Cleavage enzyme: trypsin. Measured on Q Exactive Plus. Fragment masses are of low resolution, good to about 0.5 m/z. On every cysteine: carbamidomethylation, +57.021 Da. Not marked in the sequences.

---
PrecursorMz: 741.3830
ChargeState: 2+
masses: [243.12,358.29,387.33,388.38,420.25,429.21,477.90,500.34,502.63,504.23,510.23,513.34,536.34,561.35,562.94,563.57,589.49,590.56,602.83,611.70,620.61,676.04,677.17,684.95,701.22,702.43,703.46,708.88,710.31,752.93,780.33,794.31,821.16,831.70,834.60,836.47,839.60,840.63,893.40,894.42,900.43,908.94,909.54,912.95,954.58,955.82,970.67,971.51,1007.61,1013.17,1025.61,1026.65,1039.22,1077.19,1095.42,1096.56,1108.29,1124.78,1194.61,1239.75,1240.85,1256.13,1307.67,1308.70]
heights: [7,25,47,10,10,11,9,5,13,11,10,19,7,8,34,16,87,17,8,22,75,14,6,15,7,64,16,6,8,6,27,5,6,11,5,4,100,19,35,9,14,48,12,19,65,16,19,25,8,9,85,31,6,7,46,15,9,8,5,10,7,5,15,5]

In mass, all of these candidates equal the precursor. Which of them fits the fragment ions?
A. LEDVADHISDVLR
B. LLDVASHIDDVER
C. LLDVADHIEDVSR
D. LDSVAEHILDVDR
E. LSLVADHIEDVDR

A: LEDVADHISDVLR. Matching b and y ions: 22 for A, 4 for B, 5 for C, 3 for D and 3 for E.

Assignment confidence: 0.99
Fragment assignments:
* 243.12 = b2
* 358.29 = b3
* 387.33 = y3
* 388.38 = y3 13C
* 420.25 = y7++
* 429.21 = a4
* 477.90 = y8++
* 500.34 = a5
* 510.23 = b5-H2O
* 513.34 = y9++
* 562.94 = y10++
* 589.49 = y5
* 590.56 = y5 13C
* 620.61 = y11++
* 676.04 = y12-H2O++
* 684.95 = y12++
* 702.43 = y6
* 703.46 = y6 13C
* 780.33 = b7
* 839.60 = y7
* 840.63 = y7 13C
* 893.40 = b8
* 894.42 = b8 13C
* 954.58 = y8
* 1007.61 = y9-H2O
* 1025.61 = y9
* 1026.65 = y9 13C
* 1095.42 = b10
* 1096.56 = b10 13C
* 1124.78 = y10
* 1194.61 = b11
* 1239.75 = y11
* 1240.85 = y11 13C
* 1307.67 = b12
* 1308.70 = b12 13C